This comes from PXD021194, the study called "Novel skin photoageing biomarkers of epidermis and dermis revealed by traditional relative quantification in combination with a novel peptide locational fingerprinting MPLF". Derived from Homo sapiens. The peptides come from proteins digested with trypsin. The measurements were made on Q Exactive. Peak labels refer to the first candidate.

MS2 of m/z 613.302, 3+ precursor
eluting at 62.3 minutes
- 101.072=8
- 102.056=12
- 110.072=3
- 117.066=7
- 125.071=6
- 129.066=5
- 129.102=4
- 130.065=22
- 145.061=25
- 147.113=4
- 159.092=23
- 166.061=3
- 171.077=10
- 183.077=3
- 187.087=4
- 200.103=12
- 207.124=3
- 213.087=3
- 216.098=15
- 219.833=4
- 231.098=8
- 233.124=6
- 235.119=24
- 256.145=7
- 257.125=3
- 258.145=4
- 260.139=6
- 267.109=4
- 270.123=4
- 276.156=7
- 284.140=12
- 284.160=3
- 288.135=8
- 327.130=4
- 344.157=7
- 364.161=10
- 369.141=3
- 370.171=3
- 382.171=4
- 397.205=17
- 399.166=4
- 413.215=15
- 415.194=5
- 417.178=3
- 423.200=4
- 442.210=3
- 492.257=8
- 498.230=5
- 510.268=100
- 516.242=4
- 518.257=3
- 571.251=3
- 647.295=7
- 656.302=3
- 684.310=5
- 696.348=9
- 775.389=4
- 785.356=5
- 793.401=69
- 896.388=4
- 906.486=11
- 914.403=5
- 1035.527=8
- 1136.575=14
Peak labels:
| m/z | ion |
|---|---|
| 147.113 | y1 |
| 276.156 | y2 |
| 413.215 | y3 |
| 510.268 | y4 |
| 696.348 | y5 |
| 793.401 | y6 |
| 397.205 | y6(2+) |
| 906.486 | y7 |
| 1035.527 | y8 |
| 1136.575 | y9 |
| 145.061 | b2 |
| 216.098 | b3 |
| 344.157 | b4 |
| 415.194 | b5 |
| 516.242 | b6 |
| 129.102 | y1-H2O |
| 258.145 | y2-H2O |
| 492.257 | y4-H2O |
| 775.389 | y6-H2O |
| 327.130 | b4-NH3 |
| 498.230 | b6-H2O |
| 684.310 | b7-H2O |
| 785.356 | b8-H2O |
| 914.403 | b9-H2O |
| 117.066 | a2 |
| 129.066 | internal-GA |
| 200.103 | internal-AQ |
| 207.124 | internal-PH-CO |
| 213.087 | internal-TE-H2O |
| 231.098 | internal-TE |
| 235.119 | internal-PH |
| 256.145 | internal-PW-CO |
| 257.125 | internal-GAQ |
| 260.139 | internal-TW-CO |
| 267.109 | internal-HE |
| 270.123 | internal-TW-H2O |
| 284.140 | internal-PW |
| 288.135 | internal-TW |
| 364.161 | internal-PHE |
| 399.166 | internal-WTE-H2O |
| 417.178 | internal-WTE |
| 647.295 | internal-PWPHE |
| 101.072 | Q immonium |
| 102.056 | E immonium |
| 110.072 | H immonium |
| 159.092 | W immonium |
Top candidate: SGAQATWTELPWPHEK - confident
Mods: none | Chemical formula: C84H120N22O25 | Explained intensity: 85% | Bond coverage: 14 of 15 | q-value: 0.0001 | Protein match: Hemopexin (HPX, P02790) | Protein positions: 387-402 | Observed mass: 1836.884 Da